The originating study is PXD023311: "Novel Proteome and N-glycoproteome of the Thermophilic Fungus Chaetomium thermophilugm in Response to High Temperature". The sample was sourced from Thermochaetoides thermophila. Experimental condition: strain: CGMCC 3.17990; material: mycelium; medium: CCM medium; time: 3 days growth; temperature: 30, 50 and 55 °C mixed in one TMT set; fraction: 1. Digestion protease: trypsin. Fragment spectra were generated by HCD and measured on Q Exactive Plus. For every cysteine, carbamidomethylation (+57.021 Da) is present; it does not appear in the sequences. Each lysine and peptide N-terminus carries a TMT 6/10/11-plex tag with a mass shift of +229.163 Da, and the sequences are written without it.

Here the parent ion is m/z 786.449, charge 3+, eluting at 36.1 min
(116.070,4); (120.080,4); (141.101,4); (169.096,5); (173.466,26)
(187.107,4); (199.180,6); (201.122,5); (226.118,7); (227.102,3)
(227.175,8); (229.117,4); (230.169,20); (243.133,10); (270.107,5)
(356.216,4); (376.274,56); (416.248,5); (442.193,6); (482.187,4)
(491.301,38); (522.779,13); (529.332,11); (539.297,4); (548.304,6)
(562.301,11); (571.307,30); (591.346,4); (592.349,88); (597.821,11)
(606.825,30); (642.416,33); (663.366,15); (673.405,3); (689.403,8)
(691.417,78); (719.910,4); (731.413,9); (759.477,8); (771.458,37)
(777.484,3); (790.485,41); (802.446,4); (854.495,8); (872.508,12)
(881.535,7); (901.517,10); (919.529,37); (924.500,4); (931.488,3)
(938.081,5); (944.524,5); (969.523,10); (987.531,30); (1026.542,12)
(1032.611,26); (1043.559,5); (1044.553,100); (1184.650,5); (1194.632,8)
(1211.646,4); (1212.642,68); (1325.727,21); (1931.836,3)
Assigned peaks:
- y1 +K, 376.274
- y2 +D, 491.301
- y3 +T, 592.349
- y4 +V, 691.417
- y5 +V, 790.485
- y6 +E, 919.529
- y7 +L, 1032.611
- b1 +W, 416.248
- b2 +L, 529.332
- b3 +I, 642.416
- b4 +E, 771.458
- b5 +T, 872.508
- b6 +D, 987.531
- b7 +G, 1044.553
- b9 +PA, 1212.642
- b10 +L, 1325.727
- y4-H2O, 673.405
- y6-H2O, 901.517
- b5-H2O, 854.495
- b6-H2O, 969.523
- b7-H2O, 1026.542
- b9-H2O, 1194.632
- a9, 1184.650
- internal PA-CO, 141.101
- internal PA, 169.096
- internal LI-CO, 199.180
- internal VT, 201.122
- internal GPA, 226.118
- internal LI, 227.175
- internal EV, 229.117
- internal IE, 243.133
- internal DGP, 270.107
- internal LIE, 356.216
- cleaved tag, 230.169
Sequence: WLIETDGPALLEVVTDK (0.99)
PTMs: only the fixed ones
Species: Chaetomium thermophilum